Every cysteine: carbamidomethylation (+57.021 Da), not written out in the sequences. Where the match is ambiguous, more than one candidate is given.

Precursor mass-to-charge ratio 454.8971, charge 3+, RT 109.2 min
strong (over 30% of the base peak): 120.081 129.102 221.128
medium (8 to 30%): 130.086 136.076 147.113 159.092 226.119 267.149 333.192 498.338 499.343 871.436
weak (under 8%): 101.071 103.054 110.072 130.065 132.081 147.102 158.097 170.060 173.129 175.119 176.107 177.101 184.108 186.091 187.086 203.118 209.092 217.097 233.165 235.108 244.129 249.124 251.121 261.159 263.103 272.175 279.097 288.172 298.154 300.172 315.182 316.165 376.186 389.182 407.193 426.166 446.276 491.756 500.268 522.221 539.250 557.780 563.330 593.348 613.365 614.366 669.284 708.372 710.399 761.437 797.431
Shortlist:
1. TFDKYDFLWK - 99%
Calculated mass: 1361.6656 Da
Precursor error: +2.8 ppm
Explained intensity: 71%
Bonds covered: 8 of 9
Source protein: Dynein gamma chain, flagellar outer arm (ODA2, Q39575)
Protein positions: 981-990
Species: Chlamydomonas reinhardtii
Order not shown by the fragments: T1-F2
Explained peaks:
147.113	y1
333.192	y2
446.276	y3
593.348	y4
708.372	y5
871.436	y6
500.268	y7 2+
557.780	y8 2+
249.124	b2
129.102	y1-H2O
130.086	y1-NH3
315.182	y2-H2O
316.165	y2-NH3
491.756	y7-NH3 2+
221.128	a2
233.165	FL-CO internal
235.108	FD-CO internal
244.129	DK internal
261.159	FL internal
263.103	FD internal
272.175	LW-CO internal
279.097	YD internal
300.172	LW internal
376.186	DFL internal
407.193	DKY internal
426.166	YDF internal
522.221	DKYD internal
539.250	YDFL internal
120.081	imm(F)
136.076	imm(Y)
159.092	imm(W)

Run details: The sample under study is from Chlamydomonas reinhardtii. Recorded for this sample: strain: 21gr (CC-1690, mt+); genotype: wild type; material: cilia. The proteins underwent trypsin digestion. Acquired on Q Exactive HF with HCD.